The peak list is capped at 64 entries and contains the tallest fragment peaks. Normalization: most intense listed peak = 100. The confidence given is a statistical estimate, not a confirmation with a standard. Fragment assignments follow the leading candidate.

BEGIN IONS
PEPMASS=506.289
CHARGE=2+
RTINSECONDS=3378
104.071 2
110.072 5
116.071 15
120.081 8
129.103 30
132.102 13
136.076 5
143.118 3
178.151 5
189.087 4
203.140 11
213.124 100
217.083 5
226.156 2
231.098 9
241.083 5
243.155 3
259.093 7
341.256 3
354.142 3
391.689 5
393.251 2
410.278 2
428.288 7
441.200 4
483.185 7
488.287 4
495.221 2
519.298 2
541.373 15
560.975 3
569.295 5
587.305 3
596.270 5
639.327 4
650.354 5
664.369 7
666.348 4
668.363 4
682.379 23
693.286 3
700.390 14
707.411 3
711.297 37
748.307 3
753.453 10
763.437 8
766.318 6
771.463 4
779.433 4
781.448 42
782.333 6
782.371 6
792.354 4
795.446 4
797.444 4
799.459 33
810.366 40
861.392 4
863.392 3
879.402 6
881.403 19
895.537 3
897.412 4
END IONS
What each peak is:
- 116.071: y1 +P
- 213.124: y2 +P
- 259.093: b2 +EE
- 587.305: b5 +LSK
- 700.390: b6 +L
- 799.459: b7 +V
- 241.083: b2-H2O
- 441.200: b4-H2O
- 569.295: b5-H2O
- 682.379: b6-H2O
- 781.448: b7-H2O
- 231.098: a2
- 771.463: a7
- 341.256: KLV internal
- 428.288: SKLV internal
Peptide call: EELSKLVPP (firm)
PTMs: none
Theoretical neutral mass: 1010.5648 Da
Share of listed intensity explained: 44%
Bonds covered: 5 of 8
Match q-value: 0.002
Protein match: Calcium-transporting ATPase type 2C member 1 (ATP2C1, P98194)
Observed mass: 1010.563 Da

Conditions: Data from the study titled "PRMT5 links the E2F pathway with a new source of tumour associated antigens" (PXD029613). The sample derives from Homo sapiens. Experimental condition: strain: HCT116; material: colon cancer cells. There was no protease digestion in this experiment. For these measurements the instrument was Orbitrap Fusion Lumos.